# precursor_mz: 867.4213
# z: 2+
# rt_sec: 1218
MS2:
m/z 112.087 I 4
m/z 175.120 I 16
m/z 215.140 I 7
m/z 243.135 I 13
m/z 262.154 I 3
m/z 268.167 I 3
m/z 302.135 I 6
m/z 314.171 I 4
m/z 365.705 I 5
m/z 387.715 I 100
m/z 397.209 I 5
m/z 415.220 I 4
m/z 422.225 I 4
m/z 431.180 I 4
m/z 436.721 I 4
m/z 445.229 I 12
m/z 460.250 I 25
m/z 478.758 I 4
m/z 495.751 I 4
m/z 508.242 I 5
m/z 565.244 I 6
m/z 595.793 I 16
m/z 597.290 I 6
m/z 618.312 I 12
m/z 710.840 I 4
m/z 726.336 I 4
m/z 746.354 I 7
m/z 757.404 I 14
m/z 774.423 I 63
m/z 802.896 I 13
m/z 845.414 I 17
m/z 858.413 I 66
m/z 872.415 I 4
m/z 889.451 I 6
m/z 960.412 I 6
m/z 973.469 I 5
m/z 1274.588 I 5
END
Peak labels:
* 112.087 = immonium R-NH3
* 175.120 = y1
* 215.140 = a2
* 243.135 = b2
* 262.154 = y2
* 302.135 = internal ATE
* 314.171 = b3
* 397.209 = b4-H2O
* 415.220 = b4
* 431.180 = internal TEAE
* 436.721 = y8-NH3^2
* 445.229 = y8^2
* 460.250 = y4
* 495.751 = y9^2
* 595.793 = y11^2
* 597.290 = b6-H2O
* 710.840 = y13^2
* 726.336 = b7-H2O
* 746.354 = y14^2
* 757.404 = y7-NH3
* 774.423 = y7
* 802.896 = y15^2
* 858.413 = p-H2O^2
* 872.415 = y8-NH3
* 889.451 = y8
* 960.412 = b9
* 973.469 = y9-NH3
* 1274.588 = b12
Peptide call: ELATEAETN[+0.9840]GTRPTSR (99%)
Modifications: deamidation on N9; Elemental formula: C69H116N22O30; Calculated mass: 1732.8228 Da; Organism: Drosophila melanogaster; Observed mass: 1732.828 Da; Residues the ladder does not order: A6-E7, G10-R12, P13-T14

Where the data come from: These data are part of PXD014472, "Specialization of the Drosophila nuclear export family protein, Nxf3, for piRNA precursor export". Taxon: Drosophila melanogaster. The study asks how piRNA precursors from dual-strand clusters in Drosophila ovaries are exported from the nucleus, and identifies Bootlegger and Nxf3 as required factors. Nxf3 was immunoprecipitated from wild-type ovaries and its co-purifying proteins were identified by mass spectrometry. Sample details: strain: w1118; material: ovary; genotype: wild type (control); time: 3-5 days old; treatment: Nxf3 immunoprecipitation; extract: anti-Nxf3 immunoprecipitate, on-bead trypsin digest. The protein sample was treated with trypsin for digestion. Setup: Q Exactive HF, HCD.